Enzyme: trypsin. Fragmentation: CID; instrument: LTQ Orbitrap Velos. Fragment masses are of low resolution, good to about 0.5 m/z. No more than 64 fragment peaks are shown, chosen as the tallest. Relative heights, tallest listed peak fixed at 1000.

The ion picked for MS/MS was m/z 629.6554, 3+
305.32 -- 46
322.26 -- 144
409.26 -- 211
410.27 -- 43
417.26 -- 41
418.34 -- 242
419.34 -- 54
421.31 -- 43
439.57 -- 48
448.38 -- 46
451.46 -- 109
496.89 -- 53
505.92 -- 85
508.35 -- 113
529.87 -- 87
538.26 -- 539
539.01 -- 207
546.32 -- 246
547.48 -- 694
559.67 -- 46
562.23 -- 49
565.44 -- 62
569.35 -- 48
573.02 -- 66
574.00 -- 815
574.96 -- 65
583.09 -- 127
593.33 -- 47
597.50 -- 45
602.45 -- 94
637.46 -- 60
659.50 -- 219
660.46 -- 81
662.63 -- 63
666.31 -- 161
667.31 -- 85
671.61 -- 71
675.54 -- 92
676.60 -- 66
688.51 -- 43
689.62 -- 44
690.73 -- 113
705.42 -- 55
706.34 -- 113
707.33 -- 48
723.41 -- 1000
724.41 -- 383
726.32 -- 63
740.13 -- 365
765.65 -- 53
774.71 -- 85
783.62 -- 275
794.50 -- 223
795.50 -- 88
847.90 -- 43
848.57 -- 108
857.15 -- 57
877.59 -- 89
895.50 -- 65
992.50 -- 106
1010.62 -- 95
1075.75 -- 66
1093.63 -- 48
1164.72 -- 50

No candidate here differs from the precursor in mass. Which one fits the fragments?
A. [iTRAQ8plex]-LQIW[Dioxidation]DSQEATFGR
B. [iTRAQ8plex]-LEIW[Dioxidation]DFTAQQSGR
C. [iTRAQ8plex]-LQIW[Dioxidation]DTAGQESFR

C
Match counts for b and y ions: 10 for A, 4 for B and 18 for C.

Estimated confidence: 0.90
Peak annotations: 322.26 [y2]; 409.26 [y3]; 410.27 [y3 iso1]; 418.34 [b1]; 419.34 [b1 iso1]; 448.38 [y8(2+)]; 505.92 [y9(2+)]; 538.26 [y4]; 546.32 [b2]; 547.48 [b6(2+)]; 574.00 [b7-H2O(2+)]; 583.09 [b7(2+)]; 602.45 [b8-H2O(2+)]; 659.50 [b3]; 660.46 [b3 iso1]; 666.31 [y5]; 667.31 [y5 iso1]; 675.54 [b9(2+)]; 706.34 [y6-NH3]; 707.33 [y6-NH3 iso1]; 723.41 [y6]; 724.41 [y6 iso1]; 726.32 [y12-H2O(2+)]; 740.13 [b10(2+)]; 774.71 [b11-H2O(2+)]; 783.62 [b11(2+)]; 794.50 [y7]; 795.50 [y7 iso1]; 857.15 [b12(2+)]; 877.59 [b4]; 895.50 [y8]; 992.50 [b5 or y9-H2O]; 1010.62 [y9]; 1093.63 [b6]; 1164.72 [b7]